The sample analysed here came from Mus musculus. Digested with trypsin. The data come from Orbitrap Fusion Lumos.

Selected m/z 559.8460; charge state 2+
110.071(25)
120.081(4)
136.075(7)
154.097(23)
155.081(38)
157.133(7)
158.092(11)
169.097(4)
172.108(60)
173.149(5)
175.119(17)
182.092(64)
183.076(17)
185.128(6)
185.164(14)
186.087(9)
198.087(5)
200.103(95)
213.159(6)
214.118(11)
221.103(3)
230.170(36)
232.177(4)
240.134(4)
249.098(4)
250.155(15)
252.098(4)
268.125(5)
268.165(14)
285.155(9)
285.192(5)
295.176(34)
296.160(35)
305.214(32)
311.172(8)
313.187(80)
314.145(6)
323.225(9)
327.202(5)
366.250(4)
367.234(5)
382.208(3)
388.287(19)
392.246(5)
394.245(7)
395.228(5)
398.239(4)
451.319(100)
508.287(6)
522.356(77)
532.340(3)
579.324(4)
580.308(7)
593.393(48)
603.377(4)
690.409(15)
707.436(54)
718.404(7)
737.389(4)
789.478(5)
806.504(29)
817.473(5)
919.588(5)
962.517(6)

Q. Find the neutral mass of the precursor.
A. With 1.00728 as the proton mass, (m/z − 1.00728) × 2 = 1117.677 Da.

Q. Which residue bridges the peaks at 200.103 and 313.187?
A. Gap 113.084: leucine or isoleucine (L/I), residue mass 113.084.

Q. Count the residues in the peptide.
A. Number of residues: 8.

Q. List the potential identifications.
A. QAIVNAAK[TMTpro] [0.99]

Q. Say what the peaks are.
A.
157.133: int(AI-CO)
158.092: int(NA-CO)
172.108: a(2)
182.092: b(2)-H2O
183.076: b(2)-NH3
185.128: int(AI)
185.164: int(IV-CO)
186.087: int(NA)
200.103: b(2)
213.159: int(IV)
214.118: int(VN)
285.155: int(VNA)
285.192: a(3)
295.176: b(3)-H2O
296.160: b(3)-NH3
305.214: whole tag
313.187: b(3)
327.202: int(IVN)
394.245: b(4)-H2O
395.228: b(4)-NH3
398.239: int(AIVN)
451.319: y(1)
508.287: b(5)-H2O
522.356: y(2)
579.324: b(6)-H2O
580.308: b(6)-NH3
593.393: y(3)
690.409: y(4)-NH3
707.436: y(4)
789.478: y(5)-NH3
806.504: y(5)
919.588: y(6)

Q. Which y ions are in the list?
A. y1, y2, y3, y4, y5 and y6.

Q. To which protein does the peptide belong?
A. Copine-3 (Cpne3, Q8BT60), residues 439 to 446.

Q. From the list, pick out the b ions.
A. b2 and b3.